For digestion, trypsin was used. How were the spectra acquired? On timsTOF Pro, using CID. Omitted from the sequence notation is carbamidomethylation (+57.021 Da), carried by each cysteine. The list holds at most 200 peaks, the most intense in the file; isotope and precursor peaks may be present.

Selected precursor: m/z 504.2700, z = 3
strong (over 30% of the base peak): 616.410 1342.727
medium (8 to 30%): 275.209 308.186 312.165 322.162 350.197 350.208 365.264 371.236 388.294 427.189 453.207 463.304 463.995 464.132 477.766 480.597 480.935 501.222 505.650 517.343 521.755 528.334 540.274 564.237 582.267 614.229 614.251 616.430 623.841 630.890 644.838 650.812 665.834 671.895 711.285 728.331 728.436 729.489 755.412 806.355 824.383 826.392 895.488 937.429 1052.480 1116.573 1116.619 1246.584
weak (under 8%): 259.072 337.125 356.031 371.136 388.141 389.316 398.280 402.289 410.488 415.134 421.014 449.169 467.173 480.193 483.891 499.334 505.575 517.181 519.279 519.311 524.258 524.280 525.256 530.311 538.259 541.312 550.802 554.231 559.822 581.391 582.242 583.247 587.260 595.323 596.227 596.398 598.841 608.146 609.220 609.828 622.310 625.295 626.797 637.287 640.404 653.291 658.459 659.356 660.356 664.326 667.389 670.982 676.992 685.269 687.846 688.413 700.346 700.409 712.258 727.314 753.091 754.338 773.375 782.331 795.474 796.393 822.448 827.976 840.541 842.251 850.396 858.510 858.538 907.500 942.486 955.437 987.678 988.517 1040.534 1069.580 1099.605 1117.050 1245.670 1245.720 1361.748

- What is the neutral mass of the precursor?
  First m/z − 1.00728, then × 3: 1509.788 Da.

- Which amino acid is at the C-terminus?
  K, that is, lysine.

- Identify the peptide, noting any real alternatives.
  APPEEEEIVELKK (99%)

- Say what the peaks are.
  275.209,y2
371.236,ELK internal
388.141,EEE internal
388.294,y3
480.597,y12+++
480.935,y12+++ iso1
499.334,y4-H2O
501.222,EEEI internal
517.181,EEEE internal
517.343,y4
616.410,y5
653.291,b6
729.489,y6
754.338,a7
782.331,b7
840.541,y7-H2O
858.538,y7
1099.605,y9-NH3
1116.619,y9
1245.670,y10
1342.727,y11